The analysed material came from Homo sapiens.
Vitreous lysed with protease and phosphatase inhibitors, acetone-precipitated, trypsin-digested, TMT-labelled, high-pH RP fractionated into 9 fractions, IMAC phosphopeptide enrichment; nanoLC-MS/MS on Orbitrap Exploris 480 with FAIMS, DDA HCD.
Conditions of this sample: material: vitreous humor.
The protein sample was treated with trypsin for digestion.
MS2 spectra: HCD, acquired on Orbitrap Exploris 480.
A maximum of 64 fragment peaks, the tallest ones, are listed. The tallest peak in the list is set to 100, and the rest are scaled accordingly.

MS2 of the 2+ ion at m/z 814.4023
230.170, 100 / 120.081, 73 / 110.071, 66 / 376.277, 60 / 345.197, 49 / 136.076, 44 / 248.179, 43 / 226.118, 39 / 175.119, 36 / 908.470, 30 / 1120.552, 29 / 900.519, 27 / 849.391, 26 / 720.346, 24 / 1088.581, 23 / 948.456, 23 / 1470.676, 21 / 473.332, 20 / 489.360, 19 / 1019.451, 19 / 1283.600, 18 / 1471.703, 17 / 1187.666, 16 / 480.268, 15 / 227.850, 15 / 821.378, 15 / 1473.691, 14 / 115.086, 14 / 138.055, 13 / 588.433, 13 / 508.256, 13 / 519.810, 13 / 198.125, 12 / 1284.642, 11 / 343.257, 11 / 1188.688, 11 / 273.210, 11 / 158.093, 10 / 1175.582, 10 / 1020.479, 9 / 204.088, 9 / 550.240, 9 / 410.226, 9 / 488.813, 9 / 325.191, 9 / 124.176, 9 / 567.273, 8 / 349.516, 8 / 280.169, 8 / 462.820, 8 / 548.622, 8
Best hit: [+229.1629]-DYPDEVINFMR (99%)
Modified residues: a TMT 6/10/11-plex tag on the N-terminus | Precursor mass error: -0.9 ppm | Intensity explained: 46% | Cleavages seen: 8 of 10 | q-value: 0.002 | Protein match: Semaphorin-3F (SEMA3F, Q13275) | Protein positions: 426-436 | Species: Homo sapiens | Precursor neutral mass: 1626.790 Da | Stretches of unproven order: P3-D4, F9-M10
Fragment assignments: {"F immonium": 120.081, "Y immonium": 136.076, "y1-NH3+": 158.093, "y1+": 175.119, "cleaved tag": 230.170, "b1+": 345.197, "a2+": 480.268, "b2+": 508.256, "y4-NH3+": 550.240, "y4+": 567.273, "b4+": 720.346, "b5+": 849.391, "y7+": 908.470, "b6+": 948.456, "y9+": 1120.552, "b8+": 1175.582, "y10+": 1283.600}